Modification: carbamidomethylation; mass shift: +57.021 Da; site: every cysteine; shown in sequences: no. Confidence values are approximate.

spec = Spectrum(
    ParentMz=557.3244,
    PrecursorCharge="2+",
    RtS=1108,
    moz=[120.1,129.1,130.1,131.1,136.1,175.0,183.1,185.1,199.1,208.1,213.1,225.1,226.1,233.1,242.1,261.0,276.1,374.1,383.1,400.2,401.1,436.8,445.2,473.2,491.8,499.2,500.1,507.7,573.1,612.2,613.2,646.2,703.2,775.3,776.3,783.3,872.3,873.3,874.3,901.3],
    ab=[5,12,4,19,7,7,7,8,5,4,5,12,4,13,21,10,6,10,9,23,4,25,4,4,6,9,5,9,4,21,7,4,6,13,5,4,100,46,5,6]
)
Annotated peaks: {"y1 +R": 175.0, "y3 +PQ": 400.2, "y4 +V": 499.2, "y5 +L": 612.2, "y6 +Y": 775.3, "y7 +P": 872.3, "y7 2+": 436.8, "b2 +IQ": 242.1, "y3-NH3": 383.1, "b2-NH3": 225.1, "a7": 783.3, "immonium Y": 136.1, "y3 iso1": 401.1, "y5 iso1": 613.2, "y6 iso1": 776.3, "y7 iso1": 873.3}
Possible identities:
- IQPYLVPQR | 0.99
PTMs: none
Molecular formula: C52H84N14O13
Calculated mass: 1112.6342 Da
Species: Drosophila melanogaster
Neutral mass: 1112.634 Da
Order not shown by the fragments: I1-Q2, P7-Q8

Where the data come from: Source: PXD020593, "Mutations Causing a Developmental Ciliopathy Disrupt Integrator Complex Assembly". The study covers Drosophila melanogaster and Homo sapiens. The proteins underwent trypsin digestion. The instrument was Orbitrap Fusion. Fragment tolerance: 0.5 m/z.